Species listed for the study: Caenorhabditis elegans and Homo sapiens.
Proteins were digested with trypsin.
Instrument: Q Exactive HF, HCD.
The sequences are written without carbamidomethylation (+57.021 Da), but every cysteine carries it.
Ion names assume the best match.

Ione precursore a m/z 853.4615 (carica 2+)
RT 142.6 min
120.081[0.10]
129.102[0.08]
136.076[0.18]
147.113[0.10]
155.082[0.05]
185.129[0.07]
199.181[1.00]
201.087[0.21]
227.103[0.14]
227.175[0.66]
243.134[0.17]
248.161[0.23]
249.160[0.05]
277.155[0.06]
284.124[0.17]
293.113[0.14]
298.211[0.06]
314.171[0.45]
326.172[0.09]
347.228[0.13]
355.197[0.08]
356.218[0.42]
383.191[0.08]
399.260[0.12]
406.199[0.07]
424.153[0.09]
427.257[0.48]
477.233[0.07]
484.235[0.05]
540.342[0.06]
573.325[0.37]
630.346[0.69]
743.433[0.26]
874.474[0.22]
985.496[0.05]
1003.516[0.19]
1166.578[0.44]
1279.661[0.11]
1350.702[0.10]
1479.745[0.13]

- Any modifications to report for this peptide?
  No, nothing to report.

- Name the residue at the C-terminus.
  Lysine, i.e. K.

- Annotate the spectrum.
    199.18 a2
  630.35 y6
  227.18 b2
  427.26 b4
  314.17 int. IEA
  1166.58 y10
  356.22 b3
  573.33 y5
  743.43 y7
  248.16 y2
  874.47 y8
  201.09 int. EA
  1003.52 y9
  136.08 immonium Y
  284.12 int. GPE
  243.13 int. IE
  293.11 int. YE
  227.10 int. PE
  347.23 y3
  1479.75 y13
  399.26 a4
  1279.66 y11
  147.11 y1
  1350.70 y12
  326.17 int. PEV
  424.15 int. YEM
  129.10 y1-H2O
  383.19 int. GPEV
  477.23 int. EAIY
  406.20 int. IYE
  185.13 int. AI
  277.16 int. IY
  540.34 b5
  249.16 int. IY-CO
  155.08 int. GP
  985.50 y9-H2O

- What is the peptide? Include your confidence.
  IIEAIYEMLGPEVTK
Confidence in the match: very strong

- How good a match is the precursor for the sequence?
  The computed m/z is 853.4577; the error is therefore +4.5 ppm.